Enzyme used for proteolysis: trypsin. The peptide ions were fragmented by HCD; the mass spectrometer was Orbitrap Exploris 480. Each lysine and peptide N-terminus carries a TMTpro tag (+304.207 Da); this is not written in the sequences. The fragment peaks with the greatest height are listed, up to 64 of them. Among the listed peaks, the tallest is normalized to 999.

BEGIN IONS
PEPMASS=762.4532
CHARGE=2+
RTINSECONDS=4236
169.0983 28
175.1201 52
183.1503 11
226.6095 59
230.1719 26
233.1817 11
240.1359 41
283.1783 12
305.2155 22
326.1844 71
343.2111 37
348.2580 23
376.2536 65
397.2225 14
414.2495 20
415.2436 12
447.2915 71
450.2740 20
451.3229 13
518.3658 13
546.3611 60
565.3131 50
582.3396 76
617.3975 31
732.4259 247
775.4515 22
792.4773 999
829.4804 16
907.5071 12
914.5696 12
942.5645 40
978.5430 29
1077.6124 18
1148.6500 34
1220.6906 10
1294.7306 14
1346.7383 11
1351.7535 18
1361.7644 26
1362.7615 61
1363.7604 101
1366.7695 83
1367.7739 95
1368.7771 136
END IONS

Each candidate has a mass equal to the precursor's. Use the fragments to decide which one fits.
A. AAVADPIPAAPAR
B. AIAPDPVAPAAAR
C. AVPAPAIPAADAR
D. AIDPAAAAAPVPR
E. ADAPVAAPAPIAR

The answer is AAVADPIPAAPAR, option A. Matched b and y fragment ions: 16 for A, 3 for B, 3 for C, 3 for D and 4 for E.

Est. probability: 99%
Fragment annotation: int PA 169.0983; y1 175.1201; int PAA 240.1359; cleaved tag 305.2155; y3-NH3 326.1844; y3 343.2111; a1 348.2580; b1 376.2536; y4-NH3 397.2225; y4 414.2495; b2 447.2915; int PIPAA 450.2740; a3 518.3658; b3 546.3611; y6-NH3 565.3131; y6 582.3396; b4 617.3975; b5 732.4259; y8-NH3 775.4515; y8 792.4773; b6 829.4804; y9 907.5071; a7 914.5696; b7 942.5645; y10 978.5430; y11 1077.6124; y12 1148.6500